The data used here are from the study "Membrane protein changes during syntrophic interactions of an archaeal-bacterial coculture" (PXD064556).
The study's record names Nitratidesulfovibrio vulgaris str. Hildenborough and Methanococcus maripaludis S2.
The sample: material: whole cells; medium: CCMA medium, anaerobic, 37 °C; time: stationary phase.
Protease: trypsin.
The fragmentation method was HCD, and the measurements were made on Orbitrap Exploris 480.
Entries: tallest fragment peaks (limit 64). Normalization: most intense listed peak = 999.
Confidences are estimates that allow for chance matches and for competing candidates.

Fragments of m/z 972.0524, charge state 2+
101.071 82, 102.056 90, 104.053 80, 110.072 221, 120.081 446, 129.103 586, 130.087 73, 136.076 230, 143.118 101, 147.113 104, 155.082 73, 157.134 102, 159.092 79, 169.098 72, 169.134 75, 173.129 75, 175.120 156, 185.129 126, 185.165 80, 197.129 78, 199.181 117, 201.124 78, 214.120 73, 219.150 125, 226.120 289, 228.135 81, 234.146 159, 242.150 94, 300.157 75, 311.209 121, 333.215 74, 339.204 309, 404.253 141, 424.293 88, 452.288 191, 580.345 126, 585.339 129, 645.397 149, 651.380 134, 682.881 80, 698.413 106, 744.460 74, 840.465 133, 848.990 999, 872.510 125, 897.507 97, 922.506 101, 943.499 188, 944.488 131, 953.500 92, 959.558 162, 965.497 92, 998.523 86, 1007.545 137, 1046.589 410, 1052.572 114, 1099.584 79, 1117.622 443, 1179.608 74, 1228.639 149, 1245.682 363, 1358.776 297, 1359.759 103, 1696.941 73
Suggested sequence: VFPGALLQASSGAVLQAVSK (confident)
Modifications: none; Elemental formula: C88H147N23O26; Precursor mass error: +0.8 ppm; Observed mass: 1942.090 Da
Matched peaks:
- imm(Q), 101.07
- imm(F), 120.08
- y1-H2O+, 129.10
- y1-NH3+, 130.09
- y1+, 147.11
- internal PG, 155.08
- internal AL-CO, 157.13
- internal AL, 185.13
- a2+, 219.15
- internal PGA, 226.12
- internal GAV, 228.14
- y2+, 234.15
- internal LQ, 242.15
- y3+, 333.22
- internal PGAL, 339.20
- y4+, 404.25
- internal PGALL, 452.29
- internal PGALLQ, 580.35
- b6+, 585.34
- y6+, 645.40
- b7+, 698.41
- y7+, 744.46
- y18-NH3++, 840.47
- y18++, 848.99
- y9+, 872.51
- b9+, 897.51
- y19++, 922.51
- y10+, 959.56
- y11+, 1046.59
- y12+, 1117.62
- y13-NH3+, 1228.64
- y13+, 1245.68
- y14+, 1358.78
- y18+, 1696.94